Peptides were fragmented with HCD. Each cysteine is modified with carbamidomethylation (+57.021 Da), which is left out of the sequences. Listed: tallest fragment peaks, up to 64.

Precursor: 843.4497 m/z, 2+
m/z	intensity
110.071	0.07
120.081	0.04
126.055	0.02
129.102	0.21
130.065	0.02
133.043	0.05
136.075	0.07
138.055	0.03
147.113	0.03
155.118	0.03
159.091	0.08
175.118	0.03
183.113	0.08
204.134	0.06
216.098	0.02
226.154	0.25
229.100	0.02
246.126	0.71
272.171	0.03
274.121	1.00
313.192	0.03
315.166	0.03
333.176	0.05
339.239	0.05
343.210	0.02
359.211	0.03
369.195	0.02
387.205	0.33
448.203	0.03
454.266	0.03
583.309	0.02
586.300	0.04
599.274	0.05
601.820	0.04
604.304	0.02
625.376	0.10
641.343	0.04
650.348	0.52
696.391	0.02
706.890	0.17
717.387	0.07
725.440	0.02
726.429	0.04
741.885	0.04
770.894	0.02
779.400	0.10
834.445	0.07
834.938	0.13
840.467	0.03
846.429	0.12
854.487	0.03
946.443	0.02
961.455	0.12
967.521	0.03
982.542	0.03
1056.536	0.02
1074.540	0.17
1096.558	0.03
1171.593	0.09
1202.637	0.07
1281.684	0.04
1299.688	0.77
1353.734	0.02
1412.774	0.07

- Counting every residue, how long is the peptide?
  14 residues in total.

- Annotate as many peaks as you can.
  b_2 = 274.12 | y_11 = 1299.69 | a_2 = 246.13 | y_11++ = 650.35 | b_3 = 387.21 | int. PK = 226.15 | y_1-H2O = 129.10 | y_9 = 1074.54 | y_12++ = 706.89 | precursor-NH3++ = 834.94 | y_8 = 961.46 | y_7 = 846.43 | y_12 = 1412.77 | y_6 = 717.39 | precursor-H2O++ = 834.45 | y_10 = 1202.64 | y_2 = 204.13 | a_1 = 133.04 | y_3 = 333.18 | int. LPK = 339.24 | y_11-H2O = 1281.68 | y_11-H2O++ = 641.34 | y_10++ = 601.82 | b_12++ = 741.89 | b_7 = 840.47 | a_3 = 359.21 | int. PKLD = 454.27 | y_3-H2O = 315.17 | y_1 = 147.11 | y_4 = 448.20 | y_5 = 604.30 | int. PKLDE = 583.31 | b_3-H2O = 369.20 | b_6 = 725.44 | int. PKLDEL = 696.39 | y_9-H2O = 1056.54

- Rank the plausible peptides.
  CLLPKLDELRDEGK (prob. 99%)

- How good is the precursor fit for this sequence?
  The computed m/z is 843.4482; the error is therefore +1.8 ppm.

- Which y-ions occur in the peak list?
  y1, y2, y3, y4, y5, y6, y7, y8, y9, y10, y11 and y12.

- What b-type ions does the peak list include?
  b2, b3, b6, b7 and b12.